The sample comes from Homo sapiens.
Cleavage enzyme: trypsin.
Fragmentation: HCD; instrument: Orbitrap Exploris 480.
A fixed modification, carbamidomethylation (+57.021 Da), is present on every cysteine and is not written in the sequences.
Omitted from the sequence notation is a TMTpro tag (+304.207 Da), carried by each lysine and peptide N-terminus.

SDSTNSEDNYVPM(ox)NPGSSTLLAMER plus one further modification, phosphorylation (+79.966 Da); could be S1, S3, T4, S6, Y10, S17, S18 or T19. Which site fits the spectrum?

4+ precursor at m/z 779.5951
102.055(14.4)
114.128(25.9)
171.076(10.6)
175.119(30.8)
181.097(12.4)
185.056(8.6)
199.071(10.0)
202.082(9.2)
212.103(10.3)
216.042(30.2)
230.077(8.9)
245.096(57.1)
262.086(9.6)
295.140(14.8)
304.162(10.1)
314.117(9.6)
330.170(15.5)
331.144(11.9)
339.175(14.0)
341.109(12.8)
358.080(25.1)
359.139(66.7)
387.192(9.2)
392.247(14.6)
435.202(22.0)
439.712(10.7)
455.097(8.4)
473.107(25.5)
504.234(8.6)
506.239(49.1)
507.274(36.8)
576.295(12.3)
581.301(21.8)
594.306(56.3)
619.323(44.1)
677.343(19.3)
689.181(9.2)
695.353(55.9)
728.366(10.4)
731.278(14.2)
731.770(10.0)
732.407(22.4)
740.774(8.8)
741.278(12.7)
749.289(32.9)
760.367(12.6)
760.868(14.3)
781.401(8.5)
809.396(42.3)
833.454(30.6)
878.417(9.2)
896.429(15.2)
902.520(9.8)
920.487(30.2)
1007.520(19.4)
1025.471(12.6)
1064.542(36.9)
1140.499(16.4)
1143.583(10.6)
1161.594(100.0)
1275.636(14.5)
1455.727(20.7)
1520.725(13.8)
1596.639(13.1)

Site assignment: Y10 (SDSTNSEDNY(ph)VPM(ox)NPGSSTLLAMER). There is a fit between b6 at 896.429, b7 at 1025.471 and b8 at 1140.499 and Y10, and none between b6 at 896.429, b7 at 1025.471 and b8 at 1140.499 and S6. b4 at 695.353, b5 at 809.396 and b8 at 1140.499: consistent with Y10, not with T4. b3 at 594.306, b4 at 695.353 and b5 at 809.396 can be explained by Y10 but not by S3.

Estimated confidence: 99%
Peaks accounted for:
175.119: y1
304.162: y2
435.202: y3
506.239: y4
619.323: y5
732.407: y6
833.454: y7
920.487: y8
1007.520: y9
1064.542: y10
1161.594: y11
581.301: y11++
1275.636: y12
760.367: y14++
392.247: b1
507.274: b2
594.306: b3
695.353: b4
809.396: b5
896.429: b6
1025.471: b7
1140.499: b8
1596.639: b11
1143.583: y11-H2O
1455.727: y14-CH4SO
728.366: y14-CH4SO++
576.295: b3-H2O
677.343: b4-H2O
878.417: b6-H2O
781.401: a5
202.082: internal NS
212.103: internal NP
230.077: internal DN
245.096: internal PM(ox)
262.086: internal M(ox)N
358.080: internal NY(ph)
359.139: internal PM(ox)N
473.107: internal DNY(ph)
102.055: immonium E
216.042: immonium Y(ph)
760.868: y14++ isotope